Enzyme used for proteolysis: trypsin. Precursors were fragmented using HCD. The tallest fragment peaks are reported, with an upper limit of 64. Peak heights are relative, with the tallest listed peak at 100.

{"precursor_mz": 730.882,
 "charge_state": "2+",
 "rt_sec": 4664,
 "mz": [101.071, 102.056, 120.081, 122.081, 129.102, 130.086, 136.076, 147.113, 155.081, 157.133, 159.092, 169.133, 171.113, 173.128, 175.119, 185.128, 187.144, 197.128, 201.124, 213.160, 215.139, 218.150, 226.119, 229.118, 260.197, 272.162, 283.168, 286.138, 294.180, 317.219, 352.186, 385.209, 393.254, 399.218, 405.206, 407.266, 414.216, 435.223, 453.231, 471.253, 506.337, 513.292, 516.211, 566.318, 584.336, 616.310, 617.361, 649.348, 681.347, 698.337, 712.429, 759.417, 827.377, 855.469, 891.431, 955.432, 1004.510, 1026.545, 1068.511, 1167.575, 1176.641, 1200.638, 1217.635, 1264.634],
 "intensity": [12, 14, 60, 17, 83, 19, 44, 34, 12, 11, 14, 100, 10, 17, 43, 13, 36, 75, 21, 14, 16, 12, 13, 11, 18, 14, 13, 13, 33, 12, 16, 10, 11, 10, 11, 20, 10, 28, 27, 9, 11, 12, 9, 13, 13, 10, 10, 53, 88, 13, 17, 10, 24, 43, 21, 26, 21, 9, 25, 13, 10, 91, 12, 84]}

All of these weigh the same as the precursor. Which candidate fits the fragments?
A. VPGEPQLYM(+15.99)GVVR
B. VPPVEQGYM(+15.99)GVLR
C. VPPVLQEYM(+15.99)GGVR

C, which is VPPVLQEYM(+15.99)GGVR. Totals of matched b and y ions: 4 for A, 8 for B and 12 for C.

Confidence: 99%
Fragment annotation:
101.071	imm. Q
102.056	imm. E
136.076	imm. Y
169.133	a2
175.119	y1
197.128	b2
294.180	b3
393.254	b4
407.266	int(PPVL)
506.337	b5
617.361	b6-NH3
649.348	y12-CH4SO²⁺
681.347	y12²⁺
698.337	y6
827.377	y7
891.431	y8-CH4SO
955.432	y8
1004.510	y9-CH4SO
1068.511	y9
1167.575	y10
1200.638	y11-CH4SO
1264.634	y11